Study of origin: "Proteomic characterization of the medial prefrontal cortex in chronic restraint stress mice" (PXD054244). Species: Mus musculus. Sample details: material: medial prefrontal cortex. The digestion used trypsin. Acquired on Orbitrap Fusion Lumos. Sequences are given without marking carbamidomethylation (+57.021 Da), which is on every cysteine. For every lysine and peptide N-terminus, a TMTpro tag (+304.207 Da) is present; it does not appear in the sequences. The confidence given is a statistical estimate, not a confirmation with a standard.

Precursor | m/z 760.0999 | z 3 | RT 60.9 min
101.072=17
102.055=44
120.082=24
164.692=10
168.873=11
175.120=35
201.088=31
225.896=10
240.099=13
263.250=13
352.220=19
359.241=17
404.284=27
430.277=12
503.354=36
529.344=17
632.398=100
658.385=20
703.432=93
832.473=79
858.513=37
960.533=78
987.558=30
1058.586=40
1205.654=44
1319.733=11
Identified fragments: 632.398 b(3); 703.432 b(4); 832.473 b(5); 960.533 b(6); 102.055 E immonium; 1205.654 y(11); 1058.586 y(10); 858.513 y(8); 503.354 b(2); 175.120 y(1); 201.088 int. EA; 987.558 y(9); 404.284 b(1); 120.082 F immonium; 658.385 y(6); 359.241 y(3); 101.072 Q immonium; 529.344 y(5); 430.277 y(4)
Proposed sequence: VVEAEQLFAEVTEVAALR
Certainty: fairly high
Precursor mass error: +10.4 ppm; Explained intensity: 90%; Backbone bonds with an ion: 15 of 17; Protein's organism: Mus musculus; Residues whose order the peaks leave open: V11-T12, A16-L17